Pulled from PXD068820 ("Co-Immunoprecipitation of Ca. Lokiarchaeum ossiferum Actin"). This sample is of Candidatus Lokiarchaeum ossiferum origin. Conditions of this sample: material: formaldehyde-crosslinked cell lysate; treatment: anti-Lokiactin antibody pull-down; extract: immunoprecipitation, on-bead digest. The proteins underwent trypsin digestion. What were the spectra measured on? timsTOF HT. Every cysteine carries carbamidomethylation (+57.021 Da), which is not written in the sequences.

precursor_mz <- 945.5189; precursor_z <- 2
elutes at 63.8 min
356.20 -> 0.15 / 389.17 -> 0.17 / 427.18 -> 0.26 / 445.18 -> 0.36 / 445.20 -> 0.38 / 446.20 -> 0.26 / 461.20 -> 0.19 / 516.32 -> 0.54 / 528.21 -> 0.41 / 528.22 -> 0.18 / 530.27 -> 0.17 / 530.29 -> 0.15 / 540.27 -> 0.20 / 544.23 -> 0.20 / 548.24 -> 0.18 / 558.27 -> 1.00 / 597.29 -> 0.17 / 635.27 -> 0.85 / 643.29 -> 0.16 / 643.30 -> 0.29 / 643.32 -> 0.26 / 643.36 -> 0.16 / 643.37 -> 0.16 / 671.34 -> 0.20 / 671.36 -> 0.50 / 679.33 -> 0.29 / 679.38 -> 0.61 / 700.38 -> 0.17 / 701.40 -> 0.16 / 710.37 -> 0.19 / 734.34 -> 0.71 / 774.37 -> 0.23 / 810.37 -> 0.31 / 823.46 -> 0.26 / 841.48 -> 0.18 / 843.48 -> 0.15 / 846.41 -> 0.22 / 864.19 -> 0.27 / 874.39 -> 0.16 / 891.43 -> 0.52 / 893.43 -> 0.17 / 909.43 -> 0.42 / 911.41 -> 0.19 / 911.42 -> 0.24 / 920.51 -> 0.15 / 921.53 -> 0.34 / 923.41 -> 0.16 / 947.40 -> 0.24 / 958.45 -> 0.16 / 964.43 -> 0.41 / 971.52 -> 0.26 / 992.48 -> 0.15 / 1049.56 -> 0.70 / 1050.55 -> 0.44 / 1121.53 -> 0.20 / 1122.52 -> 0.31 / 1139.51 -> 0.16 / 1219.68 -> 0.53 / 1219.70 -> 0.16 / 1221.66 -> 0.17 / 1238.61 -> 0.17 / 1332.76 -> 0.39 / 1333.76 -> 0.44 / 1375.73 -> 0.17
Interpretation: IDDTILGLEQLYGIAQK (0.90)
Modifications: none | Elemental formula: C85H140N20O28 | Calculated mass: 1889.0146 Da | Precursor mass error: +4.6 ppm | Bonds covered: 7 of 16 | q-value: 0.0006 | From protein: Transcription regulator TrmB N-terminal domain-containing protein (NEF87_000855, A0ABY6HMF9) | Position in protein: 830-846 | Observed mass: 1889.023 Da
Assignments: y5 516.32, y6 679.38, y8 920.51, y9 1049.56, y11 1219.68, y12 1332.76, b4 445.20, b5 558.27, b6 671.36, b8 841.48, b4-H2O 427.18, b5-H2O 540.27, b7-H2O 710.37, b8-H2O 823.46, y12+i 1333.76